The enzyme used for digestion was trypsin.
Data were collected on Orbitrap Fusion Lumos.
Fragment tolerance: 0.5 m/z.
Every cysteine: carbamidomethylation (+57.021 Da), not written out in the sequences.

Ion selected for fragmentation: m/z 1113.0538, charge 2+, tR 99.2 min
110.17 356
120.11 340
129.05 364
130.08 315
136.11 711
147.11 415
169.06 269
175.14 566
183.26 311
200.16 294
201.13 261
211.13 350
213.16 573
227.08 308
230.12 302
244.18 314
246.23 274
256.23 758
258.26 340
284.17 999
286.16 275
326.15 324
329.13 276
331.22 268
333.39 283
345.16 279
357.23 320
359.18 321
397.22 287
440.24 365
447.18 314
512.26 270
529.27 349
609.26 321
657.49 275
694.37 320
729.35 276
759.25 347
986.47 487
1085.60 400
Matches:
1) (+26.02)-AWYQDEGYTVDTIQAVLAR (confidence 0.80)
Neutral mass: 2224.093 Da
Marked peaks:
136.11: imm Y
175.14: y1
246.23: y2
256.23: a2
284.17: b2
359.18: y3
440.24: y4-H2O
447.18: b3
512.26: y5-NH3
529.27: y5
657.49: y6
986.47: y9
1085.60: y10